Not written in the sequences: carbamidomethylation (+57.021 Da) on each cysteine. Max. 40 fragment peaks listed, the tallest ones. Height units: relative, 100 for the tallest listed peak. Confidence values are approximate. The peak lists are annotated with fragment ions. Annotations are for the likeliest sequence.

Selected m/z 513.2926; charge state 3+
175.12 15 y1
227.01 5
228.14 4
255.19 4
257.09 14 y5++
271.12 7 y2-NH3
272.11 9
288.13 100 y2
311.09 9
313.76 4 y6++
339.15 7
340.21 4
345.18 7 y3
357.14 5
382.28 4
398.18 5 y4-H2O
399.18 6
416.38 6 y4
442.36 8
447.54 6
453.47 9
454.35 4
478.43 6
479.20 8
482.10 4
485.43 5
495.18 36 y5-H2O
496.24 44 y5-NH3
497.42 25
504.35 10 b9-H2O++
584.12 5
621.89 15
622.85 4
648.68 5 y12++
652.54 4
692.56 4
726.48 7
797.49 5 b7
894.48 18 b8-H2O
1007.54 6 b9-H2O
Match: ELTRPLSDLPAGIR
Estimated confidence: 99%
Mods: none
Theoretical neutral mass: 1536.8624 Da
Share of listed intensity explained: 63%
Bonds covered: 8 of 13
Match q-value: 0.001
Protein: DUF3006 domain-containing protein (MXAN_5722, Q1D0G3)
Order not fixed by the main ion series: E1-L2, T3-S7

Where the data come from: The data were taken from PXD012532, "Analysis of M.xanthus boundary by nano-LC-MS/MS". The origin of the sample is Myxococcus xanthus DK 1622. Sample conditions: strain: DK1622; material: colony cells from interaction zone; medium: CTT agar (1.5%); pairing: wild type with wild type (non-boundary); genotype: wild type. The sample was digested using trypsin. The fragmentation method was CID, and the measurements were made on LTQ Orbitrap Velos. Low-resolution MS/MS; allow 0.5 m/z on fragment masses.